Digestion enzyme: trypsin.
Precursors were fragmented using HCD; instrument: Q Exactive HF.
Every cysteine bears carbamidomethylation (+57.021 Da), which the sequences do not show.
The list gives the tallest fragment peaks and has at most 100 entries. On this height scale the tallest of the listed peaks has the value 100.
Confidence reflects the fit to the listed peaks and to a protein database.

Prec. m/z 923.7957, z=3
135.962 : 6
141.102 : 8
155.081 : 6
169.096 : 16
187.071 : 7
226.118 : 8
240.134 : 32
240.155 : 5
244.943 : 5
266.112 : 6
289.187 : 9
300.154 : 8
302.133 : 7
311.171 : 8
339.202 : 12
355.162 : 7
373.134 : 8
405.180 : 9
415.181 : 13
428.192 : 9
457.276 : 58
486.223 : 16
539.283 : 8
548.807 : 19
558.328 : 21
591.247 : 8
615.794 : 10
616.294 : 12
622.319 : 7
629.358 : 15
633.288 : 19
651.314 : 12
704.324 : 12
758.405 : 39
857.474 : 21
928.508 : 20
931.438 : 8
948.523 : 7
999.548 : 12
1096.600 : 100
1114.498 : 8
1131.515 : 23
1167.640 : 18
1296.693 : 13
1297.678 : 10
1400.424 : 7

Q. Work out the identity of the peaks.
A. 289.187 is y3 | 457.276 is y5 | 558.328 is y6 | 629.358 is y7 | 758.405 is y8 | 857.474 is y9 | 928.508 is y10 | 999.548 is y11 | 1096.600 is y12 | 548.807 is y12^2 | 1167.640 is y13 | 1296.693 is y14 | 187.071 is b2 | 300.154 is b3 | 415.181 is b4 | 486.223 is b5 | 633.288 is b6 | 704.324 is b7 | 1131.515 is b12 | 1114.498 is b12-NH3 | 141.102 is internal-AP-CO | 169.096 is internal-AP | 240.134 is internal-APA | 302.133 is internal-ATE | 311.171 is internal-APAA | 339.202 is internal-PAAV | 405.180 is internal-DAFA | 539.283 is internal-PAAVEA

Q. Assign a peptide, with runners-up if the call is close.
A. ADIDAFANGGQAVAATEAPAAVEATPAAAK (prob. 99%)

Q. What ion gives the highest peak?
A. m/z 1096.600 corresponds to y12, i.e. the last 12 residues (PAAVEATPAAAK), charge 1+.

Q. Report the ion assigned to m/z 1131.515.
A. The peak at m/z 1131.515 belongs to b12, i.e. the first 12 residues (ADIDAFANGGQA), charge 1+.